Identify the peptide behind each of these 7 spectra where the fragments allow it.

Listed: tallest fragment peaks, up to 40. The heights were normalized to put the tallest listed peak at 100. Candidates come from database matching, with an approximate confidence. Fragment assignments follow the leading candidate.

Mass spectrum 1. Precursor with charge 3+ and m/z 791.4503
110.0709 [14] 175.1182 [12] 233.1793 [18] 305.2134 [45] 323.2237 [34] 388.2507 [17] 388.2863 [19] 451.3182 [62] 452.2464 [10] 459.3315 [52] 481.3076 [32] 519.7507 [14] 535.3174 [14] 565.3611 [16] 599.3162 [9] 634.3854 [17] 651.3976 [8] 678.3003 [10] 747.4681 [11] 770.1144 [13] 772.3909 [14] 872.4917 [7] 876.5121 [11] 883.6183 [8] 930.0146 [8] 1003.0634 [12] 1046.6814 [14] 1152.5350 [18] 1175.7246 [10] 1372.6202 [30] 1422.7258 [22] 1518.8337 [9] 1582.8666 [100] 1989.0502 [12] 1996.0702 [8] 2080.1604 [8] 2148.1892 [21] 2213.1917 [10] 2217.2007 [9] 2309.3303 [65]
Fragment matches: 451.3182 y1, 883.6183 y2, 1046.6814 y3, 1175.7246 y4, 452.2464 b1, 599.3162 b2, 535.3174 b2-64, 634.3854 b3-64, 747.4681 b4-64, 876.5121 b5-64, 770.1144 parent-64(3+), 305.2134 tag ion
Peptide candidates:
1) (+304.21)-M(+15.99)FVLEQEEYK(+304.21)K(+304.21): 90%
Molecular formula: C90[13C]21H177N17[15N]6O30S
Bond coverage: 6 of 10
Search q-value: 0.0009
Observed mass: 2371.329 Da
Cleavage: one end was not made by the enzyme
Residues whose order the peaks leave open: V3-E7

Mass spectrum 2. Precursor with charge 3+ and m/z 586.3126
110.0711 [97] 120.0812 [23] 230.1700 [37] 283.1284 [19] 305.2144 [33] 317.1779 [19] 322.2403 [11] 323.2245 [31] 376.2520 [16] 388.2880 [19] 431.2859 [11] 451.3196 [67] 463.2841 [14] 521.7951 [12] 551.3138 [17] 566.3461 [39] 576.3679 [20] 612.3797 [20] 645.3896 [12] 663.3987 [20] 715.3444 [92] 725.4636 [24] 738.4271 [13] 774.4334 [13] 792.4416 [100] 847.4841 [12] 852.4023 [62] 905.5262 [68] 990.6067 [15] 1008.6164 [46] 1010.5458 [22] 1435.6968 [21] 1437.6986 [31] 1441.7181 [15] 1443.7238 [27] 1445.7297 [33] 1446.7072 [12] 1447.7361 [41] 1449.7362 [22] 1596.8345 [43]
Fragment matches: 451.3196 y1, 566.3461 y2, 715.3444 y3, 852.4023 y4, 376.2520 b1, 463.2841 b2, 576.3679 b3, 663.3987 b4, 792.4416 b5, 905.5262 b6, 521.7951 b7(2+), 645.3896 b4-18, 774.4334 b5-18, 110.0711 H immonium, 305.2144 tag ion
Peptide candidates:
1) [+304.2071]-ASLSELHC[+45.9877]DK[+304.2071]: 90%
Observed mass: 1755.916 Da

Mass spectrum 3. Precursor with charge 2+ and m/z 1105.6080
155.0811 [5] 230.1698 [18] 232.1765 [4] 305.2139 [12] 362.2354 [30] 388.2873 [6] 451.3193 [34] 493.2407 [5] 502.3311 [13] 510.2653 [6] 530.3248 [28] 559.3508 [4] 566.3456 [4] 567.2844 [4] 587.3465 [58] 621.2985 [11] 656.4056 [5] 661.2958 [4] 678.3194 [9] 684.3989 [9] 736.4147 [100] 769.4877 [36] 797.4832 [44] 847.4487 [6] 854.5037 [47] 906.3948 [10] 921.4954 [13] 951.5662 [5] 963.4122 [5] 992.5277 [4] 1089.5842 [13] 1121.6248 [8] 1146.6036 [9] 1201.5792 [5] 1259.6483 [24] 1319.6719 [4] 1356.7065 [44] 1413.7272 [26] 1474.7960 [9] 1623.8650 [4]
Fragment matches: 451.3193 y1, 566.3456 y2, 736.4147 y4, 921.4954 y6, 992.5277 y7, 1089.5842 y8, 1146.6036 y9, 1259.6483 y10, 1356.7065 y11, 1413.7272 y12, 1623.8650 y14, 362.2354 b1, 530.3248 b3, 587.3465 b4, 684.3989 b5, 797.4832 b6, 854.5037 b7, 1121.6248 b10, 1474.7960 b14, 847.4487 y5-17, 502.3311 a3, 559.3508 a4, 656.4056 a5, 769.4877 a6, 155.0811 internal-GP, 493.2407 internal-PP(+15.99)GPAG, 305.2139 tag ion
Peptide candidates:
1) (+304.21)-GPAGPIGPP(+15.99)GPAGQP(+15.99)GDK(+304.21): 75%
Observed mass: 2209.201 Da

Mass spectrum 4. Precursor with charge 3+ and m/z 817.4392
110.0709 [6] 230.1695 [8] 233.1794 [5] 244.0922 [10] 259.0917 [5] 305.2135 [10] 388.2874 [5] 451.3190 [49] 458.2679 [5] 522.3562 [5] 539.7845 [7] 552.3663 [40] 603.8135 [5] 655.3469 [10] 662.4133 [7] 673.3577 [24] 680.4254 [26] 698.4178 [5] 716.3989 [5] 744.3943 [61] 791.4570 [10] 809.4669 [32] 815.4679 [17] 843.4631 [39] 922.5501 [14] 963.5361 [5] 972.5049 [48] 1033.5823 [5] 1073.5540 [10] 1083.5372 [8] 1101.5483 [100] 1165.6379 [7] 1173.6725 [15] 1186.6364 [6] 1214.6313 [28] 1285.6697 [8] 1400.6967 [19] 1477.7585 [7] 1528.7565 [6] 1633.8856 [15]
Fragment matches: 451.3190 y1, 552.3663 y2, 680.4254 y3, 809.4669 y4, 922.5501 y5, 1165.6379 y7, 458.2679 b1, 673.3577 b3, 744.3943 b4, 843.4631 b5, 972.5049 b6, 1101.5483 b7, 1214.6313 b8, 1285.6697 b9, 1400.6967 b10, 1528.7565 b11, 662.4133 y3-18, 791.4570 y4-18, 1033.5823 y6-17, 655.3469 b3-18, 1083.5372 b7-18, 716.3989 a4, 815.4679 a5, 1073.5540 a7, 1186.6364 a8, 244.0922 internal-DQ, 259.0917 internal-EE, 110.0709 H immonium, 305.2135 tag ion
Peptide candidates:
1) (+304.21)-H(+15.99)SQAVEELADQLEQTK(+304.21): 90%
Molecular formula: C92[13C]14H174N24[15N]4O37
Bond coverage: 14 of 15
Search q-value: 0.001
Protein's organism: Mus musculus
Observed mass: 2449.296 Da
Residues whose order the peaks leave open: S2-Q3

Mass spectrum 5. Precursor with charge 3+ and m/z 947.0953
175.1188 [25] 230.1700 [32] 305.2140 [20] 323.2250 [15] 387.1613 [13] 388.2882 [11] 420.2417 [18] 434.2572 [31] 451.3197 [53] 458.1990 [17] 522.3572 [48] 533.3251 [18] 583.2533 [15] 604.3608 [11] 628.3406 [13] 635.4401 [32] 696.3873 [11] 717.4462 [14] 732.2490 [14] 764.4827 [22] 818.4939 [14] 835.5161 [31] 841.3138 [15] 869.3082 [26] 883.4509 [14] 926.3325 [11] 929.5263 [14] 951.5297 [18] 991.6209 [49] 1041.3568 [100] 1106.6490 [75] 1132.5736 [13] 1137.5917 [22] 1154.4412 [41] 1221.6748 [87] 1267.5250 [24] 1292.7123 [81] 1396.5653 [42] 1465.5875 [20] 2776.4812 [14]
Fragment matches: 451.3197 y1, 522.3572 y2, 635.4401 y3, 764.4827 y4, 835.5161 y5, 991.6209 y6, 1106.6490 y7, 1221.6748 y8, 1292.7123 y9, 434.2572 b1, 583.2533 b2, 732.2490 b3, 869.3082 b4, 926.3325 b5, 1041.3568 b6, 1154.4412 b7, 1267.5250 b8, 1396.5653 b9, 818.4939 y5-17, 841.3138 a4, 387.1613 internal-DDR, 458.1990 internal-ADDR, 305.2140 tag ion
Peptide candidates:
1) [+304.2071]-EC[+45.9877]C[+45.9877]HGDLLEC[+45.9877]ADDRAELAK[+304.2071] isolated at M+2: 90%
Protein's organism: Mus musculus
Observed mass: 2838.264 Da (M+2 peak)

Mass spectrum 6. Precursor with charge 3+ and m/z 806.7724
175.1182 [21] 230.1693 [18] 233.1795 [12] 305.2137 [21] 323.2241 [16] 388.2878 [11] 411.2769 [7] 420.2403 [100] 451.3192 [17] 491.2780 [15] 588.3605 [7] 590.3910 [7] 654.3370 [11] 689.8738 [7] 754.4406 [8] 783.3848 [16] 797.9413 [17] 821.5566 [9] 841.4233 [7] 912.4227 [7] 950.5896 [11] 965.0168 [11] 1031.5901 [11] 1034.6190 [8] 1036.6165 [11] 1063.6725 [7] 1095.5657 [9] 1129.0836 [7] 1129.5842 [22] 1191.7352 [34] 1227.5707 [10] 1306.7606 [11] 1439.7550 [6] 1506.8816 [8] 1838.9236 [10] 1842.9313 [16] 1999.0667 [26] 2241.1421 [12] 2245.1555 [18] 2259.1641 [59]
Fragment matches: 175.1182 y1, 821.5566 y4, 411.2769 y4(2+), 950.5896 y5, 1063.6725 y6, 1191.7352 y7, 1306.7606 y8, 1506.8816 y10, 1999.0667 y14, 420.2403 b1, 491.2780 b2, 654.3370 b3, 783.3848 b4, 912.4227 b5, 1227.5707 b8, 590.3910 y2-17, 305.2137 tag ion
Peptide candidates:
1) (+304.21)-N(+0.98)AYEESLDQLETLK(+304.21)R: 99%
Molecular formula: C93[13C]14H174N22[15N]4O36
Bond coverage: 11 of 14
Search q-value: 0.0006
Observed mass: 2417.295 Da
Residues whose order the peaks leave open: S6-L7, T12-K14

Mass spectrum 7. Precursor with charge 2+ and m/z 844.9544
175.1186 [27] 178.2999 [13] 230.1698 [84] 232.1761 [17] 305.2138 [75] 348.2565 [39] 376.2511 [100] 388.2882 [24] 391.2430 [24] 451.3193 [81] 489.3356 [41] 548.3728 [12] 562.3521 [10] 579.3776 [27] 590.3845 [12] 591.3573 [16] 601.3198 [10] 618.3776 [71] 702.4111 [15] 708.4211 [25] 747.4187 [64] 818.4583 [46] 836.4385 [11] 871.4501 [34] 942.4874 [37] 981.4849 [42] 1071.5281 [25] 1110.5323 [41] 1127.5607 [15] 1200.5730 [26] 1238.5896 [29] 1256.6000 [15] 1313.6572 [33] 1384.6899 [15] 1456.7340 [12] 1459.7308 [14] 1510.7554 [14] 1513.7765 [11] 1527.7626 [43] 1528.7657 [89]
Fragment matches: 451.3193 y1, 579.3776 y2, 708.4211 y3, 871.4501 y4, 942.4874 y5, 1071.5281 y6, 1200.5730 y7, 1313.6572 y8, 376.2511 b1, 489.3356 b2, 618.3776 b3, 747.4187 b4, 818.4583 b5, 981.4849 b6, 1110.5323 b7, 1238.5896 b8, 562.3521 y2-17, 348.2565 a1, 590.3845 a3, 836.4385 parent-17(2+), 305.2138 tag ion
Peptide candidates:
1) (+304.21)-ALEEAM(+31.99)EQK(+304.21): 90%
Molecular formula: C59[13C]14H123N13[15N]4O25S
Bond coverage: 8 of 8
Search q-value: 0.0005
Protein's organism: Mus musculus
Observed mass: 1687.894 Da
Residues whose order the peaks leave open: none

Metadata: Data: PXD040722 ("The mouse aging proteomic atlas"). The sample was taken from Mus musculus. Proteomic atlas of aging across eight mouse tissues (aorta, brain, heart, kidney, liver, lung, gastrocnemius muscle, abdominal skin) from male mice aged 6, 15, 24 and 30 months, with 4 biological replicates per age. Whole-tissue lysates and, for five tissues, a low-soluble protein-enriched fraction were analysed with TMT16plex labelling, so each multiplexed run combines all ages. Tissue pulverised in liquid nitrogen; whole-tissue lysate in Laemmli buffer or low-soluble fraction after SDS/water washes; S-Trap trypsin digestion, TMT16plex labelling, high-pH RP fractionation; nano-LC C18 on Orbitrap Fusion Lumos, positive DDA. Enzyme: trypsin. Note that the instrument was Orbitrap Fusion Lumos.